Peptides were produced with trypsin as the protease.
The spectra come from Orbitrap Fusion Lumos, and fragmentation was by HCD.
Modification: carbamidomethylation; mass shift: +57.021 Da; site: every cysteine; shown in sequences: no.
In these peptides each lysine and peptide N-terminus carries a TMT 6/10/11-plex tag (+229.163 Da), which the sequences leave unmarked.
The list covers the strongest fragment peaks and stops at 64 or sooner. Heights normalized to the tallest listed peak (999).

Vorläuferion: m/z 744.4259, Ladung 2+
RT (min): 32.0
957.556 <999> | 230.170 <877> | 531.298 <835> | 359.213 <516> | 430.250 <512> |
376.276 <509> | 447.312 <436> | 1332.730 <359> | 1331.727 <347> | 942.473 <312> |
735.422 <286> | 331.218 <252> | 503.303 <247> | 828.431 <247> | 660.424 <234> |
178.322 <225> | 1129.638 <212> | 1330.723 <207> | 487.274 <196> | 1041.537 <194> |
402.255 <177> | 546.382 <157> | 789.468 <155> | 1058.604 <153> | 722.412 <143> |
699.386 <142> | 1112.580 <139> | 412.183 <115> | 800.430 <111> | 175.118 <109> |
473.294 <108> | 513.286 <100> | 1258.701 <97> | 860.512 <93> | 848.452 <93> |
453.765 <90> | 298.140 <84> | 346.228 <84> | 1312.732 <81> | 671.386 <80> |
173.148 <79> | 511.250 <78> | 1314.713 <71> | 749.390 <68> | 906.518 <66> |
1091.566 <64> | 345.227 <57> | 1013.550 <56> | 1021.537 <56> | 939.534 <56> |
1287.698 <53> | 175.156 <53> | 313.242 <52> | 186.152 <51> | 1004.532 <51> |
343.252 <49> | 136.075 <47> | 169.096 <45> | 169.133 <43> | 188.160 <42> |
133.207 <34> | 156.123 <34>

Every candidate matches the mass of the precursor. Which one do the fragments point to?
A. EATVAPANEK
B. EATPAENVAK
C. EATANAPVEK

Option: B; peptide: EATPAENVAK.

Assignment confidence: almost certain
Interpreted peaks:
  376.28 y1
  447.31 y2
  546.38 y3
  660.42 y4
  789.47 y5
  860.51 y6
  957.56 y7
  1058.60 y8
  1129.64 y9
  359.21 b1
  430.25 b2
  531.30 b3
  699.39 b5
  828.43 b6
  942.47 b7
  1041.54 b8
  1112.58 b9
  513.29 b3-H2O
  331.22 a1
  402.26 a2
  503.30 a3
  800.43 a6
  1013.55 a8
  735.42 p-H2O 2+
  169.10 internal-PA
  298.14 internal-PAE
  412.18 internal-PAEN
  511.25 internal-PAENV
  230.17 intact tag